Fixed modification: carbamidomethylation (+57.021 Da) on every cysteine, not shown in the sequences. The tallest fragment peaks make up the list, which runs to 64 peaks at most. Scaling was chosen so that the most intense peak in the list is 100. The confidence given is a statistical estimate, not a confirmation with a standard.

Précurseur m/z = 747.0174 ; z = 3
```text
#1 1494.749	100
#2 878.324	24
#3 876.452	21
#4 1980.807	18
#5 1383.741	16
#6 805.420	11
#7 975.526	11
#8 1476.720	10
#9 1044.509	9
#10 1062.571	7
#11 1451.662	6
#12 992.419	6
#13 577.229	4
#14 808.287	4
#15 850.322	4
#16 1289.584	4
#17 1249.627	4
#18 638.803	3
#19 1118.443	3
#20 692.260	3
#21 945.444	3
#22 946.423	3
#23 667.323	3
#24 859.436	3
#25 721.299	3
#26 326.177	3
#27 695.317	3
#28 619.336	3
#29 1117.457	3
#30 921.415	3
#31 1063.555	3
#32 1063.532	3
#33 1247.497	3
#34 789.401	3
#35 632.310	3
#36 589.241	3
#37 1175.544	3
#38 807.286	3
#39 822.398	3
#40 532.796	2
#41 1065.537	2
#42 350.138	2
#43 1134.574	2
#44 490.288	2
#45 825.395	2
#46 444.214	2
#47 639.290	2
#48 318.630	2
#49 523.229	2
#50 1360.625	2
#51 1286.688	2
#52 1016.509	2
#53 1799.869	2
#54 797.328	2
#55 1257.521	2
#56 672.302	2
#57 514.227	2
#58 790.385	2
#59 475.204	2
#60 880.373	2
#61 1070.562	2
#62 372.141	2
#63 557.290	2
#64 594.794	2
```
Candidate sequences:
1. (pyro)-QEQAHDDAIWSVAWETNKK (0.99)
PTMs: cyclisation to pyroglutamate on the N-terminus
Calculated mass: 2238.0342 Da
Precursor mass error: -1.7 ppm
Intensity explained: 26%
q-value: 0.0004
Measured neutral mass: 2238.030 Da
Interpreted peaks:
- 577.229: b5+
- 589.241: b10++
- 619.336: y5+
- 692.260: b6+
- 805.420: y6+
- 807.286: b7+
- 859.436: y7-NH3+
- 876.452: y7+
- 878.324: b8+
- 975.526: y8+
- 1062.571: y9+
- 1247.497: b11-NH3+
- 1799.869: y15+

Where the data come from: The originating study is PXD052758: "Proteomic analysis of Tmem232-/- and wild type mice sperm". The sample was sourced from Mus musculus. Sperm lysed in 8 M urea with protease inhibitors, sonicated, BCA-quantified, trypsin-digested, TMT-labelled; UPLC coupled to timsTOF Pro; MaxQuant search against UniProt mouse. Conditions of this sample: material: sperm from caudal epididymis; time: 8 weeks old; multiplexed genotypes: Tmem232 knockout and wild type. The peptides come from proteins digested with trypsin. Acquired on timsTOF Pro. Fragment peaks have been charge-reduced to 1+ wherever their charge could be determined.